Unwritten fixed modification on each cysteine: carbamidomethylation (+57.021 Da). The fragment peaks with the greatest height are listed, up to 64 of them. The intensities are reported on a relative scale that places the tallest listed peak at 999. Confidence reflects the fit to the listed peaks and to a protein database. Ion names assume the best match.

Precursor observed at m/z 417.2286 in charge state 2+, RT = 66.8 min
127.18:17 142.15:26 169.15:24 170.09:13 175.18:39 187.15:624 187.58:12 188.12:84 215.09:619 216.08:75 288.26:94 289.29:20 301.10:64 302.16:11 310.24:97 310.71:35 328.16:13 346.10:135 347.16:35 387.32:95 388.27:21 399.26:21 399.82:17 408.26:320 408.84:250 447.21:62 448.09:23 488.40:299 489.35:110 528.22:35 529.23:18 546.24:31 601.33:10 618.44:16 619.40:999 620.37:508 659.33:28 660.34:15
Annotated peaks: 175.18 = y1 +R; 288.26 = y2 +L; 387.32 = y3 +V; 488.40 = y4 +T; 619.40 = y5 +M; 310.24 = y5++; 215.09 = b2 +DV; 346.10 = b3 +M; 447.21 = b4 +T; 546.24 = b5 +V; 659.33 = b6 +L; 601.33 = y5-H2O; 328.16 = b3-H2O; 528.22 = b5-H2O; 187.15 = a2; 408.26 = precursor-H2O++; 388.27 = y3 isotope; 448.09 = b4 isotope; 489.35 = y4 isotope; 620.37 = y5 isotope; 660.34 = b6 isotope
Rank 1: DVMTVLR (near certain, 99%)
Mods: none; Elemental formula: C35H64N10O11S; Theoretical neutral mass: 832.4477 Da; Cleavages seen: 5 of 6; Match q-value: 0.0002; Protein match: Glycerol-3-phosphate dehydrogenase [NAD(+)] (AB1Y20_003030, A0AB34J9N5); Residues: 328-334; Observed mass: 832.443 Da; Residues the ladder does not order: D1-V2

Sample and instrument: The material is from Prymnesium parvum. Recorded for this sample: strain: 12B1; material: lyophilized cell pellet; extract: tryptic peptides (urea/SDS lysate). Protein digestion was performed with trypsin. Mass spectrometer Orbitrap Fusion, fragmentation CID. Low-resolution MS/MS; allow 0.5 m/z on fragment masses.